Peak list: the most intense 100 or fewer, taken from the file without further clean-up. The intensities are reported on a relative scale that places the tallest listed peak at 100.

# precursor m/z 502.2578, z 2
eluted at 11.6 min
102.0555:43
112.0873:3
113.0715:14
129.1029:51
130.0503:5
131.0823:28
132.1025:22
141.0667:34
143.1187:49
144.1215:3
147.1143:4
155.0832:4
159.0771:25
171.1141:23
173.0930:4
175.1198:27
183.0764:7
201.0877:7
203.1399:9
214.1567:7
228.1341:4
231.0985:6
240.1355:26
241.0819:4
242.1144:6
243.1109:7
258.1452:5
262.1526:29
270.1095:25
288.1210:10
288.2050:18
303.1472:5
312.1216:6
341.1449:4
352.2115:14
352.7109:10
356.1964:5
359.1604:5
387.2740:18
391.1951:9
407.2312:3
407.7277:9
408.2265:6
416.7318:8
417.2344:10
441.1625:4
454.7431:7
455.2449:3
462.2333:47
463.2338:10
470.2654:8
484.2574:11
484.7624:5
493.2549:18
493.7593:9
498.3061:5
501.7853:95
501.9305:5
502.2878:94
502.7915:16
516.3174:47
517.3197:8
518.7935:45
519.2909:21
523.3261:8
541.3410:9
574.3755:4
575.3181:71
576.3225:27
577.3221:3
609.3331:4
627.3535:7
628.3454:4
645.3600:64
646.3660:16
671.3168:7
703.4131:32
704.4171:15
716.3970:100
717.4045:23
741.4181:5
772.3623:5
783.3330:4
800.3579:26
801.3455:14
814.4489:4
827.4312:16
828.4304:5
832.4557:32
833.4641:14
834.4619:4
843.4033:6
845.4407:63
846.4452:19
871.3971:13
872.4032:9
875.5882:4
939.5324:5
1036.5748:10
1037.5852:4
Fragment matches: 175.12 -> y1+ +R, 288.21 -> y2+ +I, 387.27 -> y3+ +V, 516.32 -> y4+ +E, 645.36 -> y5+ +E, 716.40 -> y6+ +A, 845.44 -> y7+ +E, 159.08 -> b2+ +GT, 288.12 -> b3+ +E, 359.16 -> b4+ +A, 498.31 -> y4-H2O+, 627.35 -> y5-H2O+, 827.43 -> y7-H2O+, 141.07 -> b2-H2O+, 270.11 -> b3-H2O+, 341.14 -> b4-H2O+, 131.08 -> a2+, 493.25 -> parent-H2O++, 102.06 -> imm. E, 112.09 -> imm. R-NH3, 493.76 -> parent-H2O++ iso1, 517.32 -> y4+ iso1, 646.37 -> y5+ iso1, 717.40 -> y6+ iso1, 828.43 -> y7-H2O+ iso1, 846.45 -> y7+ iso1
Plausible peptides:
1. GTEAEEVIR [99%]
Formula: C41H70N12O17; Theoretical neutral mass: 1002.4982 Da; Error: +2.8 ppm; Cleavages seen: 7 of 8; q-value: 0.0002; Protein's organism: Acididesulfobacillus acetoxydans; Observed mass: 1002.501 Da; Order not fixed by the main ion series: G1-T2
Further peaks fit a co-eluting peptide: GLEKLAESR (2+), giving 171.11 -> b2+, 262.15 -> y2+, 391.20 -> y3+, 462.23 -> y4+, 541.34 -> b5+, 575.32 -> y5+, 703.41 -> y6+, 741.42 -> b7+, 832.46 -> y7+

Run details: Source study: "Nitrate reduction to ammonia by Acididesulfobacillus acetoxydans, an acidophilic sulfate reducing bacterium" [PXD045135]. The material is from Acididesulfobacillus acetoxydans. Sample details: strain: DSM 29876; material: cells; medium: anoxic basal medium with glycerol and yeast extract; time: mid-exponential phase; treatment: sulfate as electron acceptor (20 mM sulfate). The sample was digested using trypsin. Recorded with HCD fragmentation (instrument: Orbitrap Exploris 480).